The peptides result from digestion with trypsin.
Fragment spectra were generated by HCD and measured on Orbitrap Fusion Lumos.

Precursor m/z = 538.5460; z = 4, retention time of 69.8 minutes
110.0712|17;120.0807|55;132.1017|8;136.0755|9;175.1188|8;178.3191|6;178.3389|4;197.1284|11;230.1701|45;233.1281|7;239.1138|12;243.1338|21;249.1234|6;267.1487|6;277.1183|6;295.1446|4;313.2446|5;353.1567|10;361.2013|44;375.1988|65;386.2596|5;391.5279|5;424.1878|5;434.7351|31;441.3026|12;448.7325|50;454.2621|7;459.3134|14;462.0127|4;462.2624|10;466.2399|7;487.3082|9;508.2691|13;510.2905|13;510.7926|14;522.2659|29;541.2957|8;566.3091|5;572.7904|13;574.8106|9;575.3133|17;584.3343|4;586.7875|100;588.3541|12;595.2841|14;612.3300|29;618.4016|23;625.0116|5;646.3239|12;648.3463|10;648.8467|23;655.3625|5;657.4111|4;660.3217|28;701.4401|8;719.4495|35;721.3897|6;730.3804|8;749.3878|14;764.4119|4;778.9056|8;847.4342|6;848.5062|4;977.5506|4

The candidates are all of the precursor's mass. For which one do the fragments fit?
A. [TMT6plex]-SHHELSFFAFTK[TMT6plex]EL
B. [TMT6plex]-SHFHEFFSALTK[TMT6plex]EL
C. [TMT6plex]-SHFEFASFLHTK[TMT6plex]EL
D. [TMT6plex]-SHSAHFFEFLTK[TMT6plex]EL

D

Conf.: almost certain
Ions assigned: 110.0712 -> imm. H; 120.0807 -> imm. F; 132.1017 -> y1; 230.1701 -> tag ion; 243.1338 -> y2-H2O; 249.1234 -> internal-FE-CO; 267.1487 -> internal-FF-CO; 277.1183 -> internal-FE; 295.1446 -> internal-FF; 375.1988 -> b5++; 391.5279 -> b8+++; 424.1878 -> internal-FFE; 441.3026 -> internal-TK[TMT6plex]-H2O; 448.7325 -> b6++; 454.2621 -> b2; 459.3134 -> internal-TK[TMT6plex]; 487.3082 -> internal-K[TMT6plex]E; 522.2659 -> b7++; 541.2957 -> b3; 584.3343 -> a4; 586.7875 -> b8++; 588.3541 -> internal-TK[TMT6plex]E; 612.3300 -> b4; 618.4016 -> y3; 660.3217 -> b9++; 701.4401 -> y4-H2O; 719.4495 -> y4; 721.3897 -> a5; 749.3878 -> b5